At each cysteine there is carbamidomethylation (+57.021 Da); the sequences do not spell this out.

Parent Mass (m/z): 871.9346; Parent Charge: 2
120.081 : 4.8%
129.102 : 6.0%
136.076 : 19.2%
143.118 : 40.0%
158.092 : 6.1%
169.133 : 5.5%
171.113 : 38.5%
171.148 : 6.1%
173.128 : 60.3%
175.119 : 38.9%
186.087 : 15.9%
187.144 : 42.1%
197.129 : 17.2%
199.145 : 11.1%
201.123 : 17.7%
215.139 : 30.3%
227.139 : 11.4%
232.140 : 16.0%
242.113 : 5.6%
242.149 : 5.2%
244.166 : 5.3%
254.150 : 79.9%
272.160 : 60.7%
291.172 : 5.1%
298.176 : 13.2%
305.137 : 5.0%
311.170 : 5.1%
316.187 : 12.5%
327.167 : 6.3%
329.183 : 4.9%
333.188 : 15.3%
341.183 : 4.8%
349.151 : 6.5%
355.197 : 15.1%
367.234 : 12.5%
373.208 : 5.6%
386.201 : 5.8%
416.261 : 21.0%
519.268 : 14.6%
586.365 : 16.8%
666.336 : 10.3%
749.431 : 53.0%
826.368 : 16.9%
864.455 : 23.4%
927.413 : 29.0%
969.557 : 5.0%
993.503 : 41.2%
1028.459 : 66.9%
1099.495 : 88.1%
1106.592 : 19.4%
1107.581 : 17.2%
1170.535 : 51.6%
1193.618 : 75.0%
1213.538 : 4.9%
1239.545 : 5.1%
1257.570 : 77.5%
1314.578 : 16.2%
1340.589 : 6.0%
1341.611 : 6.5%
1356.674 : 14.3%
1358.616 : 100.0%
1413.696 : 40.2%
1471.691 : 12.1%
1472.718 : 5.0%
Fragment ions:
y1: 175.119
y2: 232.140
y3: 333.188
y4: 519.268
y5: 666.336
y6: 826.368
y7: 927.413
y8: 1028.459
y9: 1099.495
y10: 1170.535
y11: 1257.570
y12: 1358.616
y13: 1471.691
b2: 171.113
b3: 272.160
y1-NH3: 158.092
b3-H2O: 254.150
b4-H2O: 367.234
a2: 143.118
a3: 244.166
internal IT-CO: 187.144
internal IT-H2O: 197.129
internal IT: 215.139
internal TIT-H2O: 298.176
internal TIT: 316.187
internal ITSA: 373.208
imm F: 120.081
Sequence: GITITSAATTCFWTGR [almost certain]
Elemental formula: C76H119N21O24S | Monoisotopic mass: 1741.8458 Da | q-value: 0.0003 | Protein match: Elongation factor G (fusA, N0B7G1) | Protein positions: 60-75 | Observed mass: 1741.855 Da | Residues whose order the peaks leave open: G1-I2

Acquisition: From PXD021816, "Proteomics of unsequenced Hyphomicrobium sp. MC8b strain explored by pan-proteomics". The sample material stems from Hyphomicrobium sp. MC8b. Sample details: strain: MC8b; material: cells; medium: mineral minimal medium; time: exponential phase; genome: PRJEB40967. Protease used: trypsin. For these measurements the instrument was Q Exactive HF.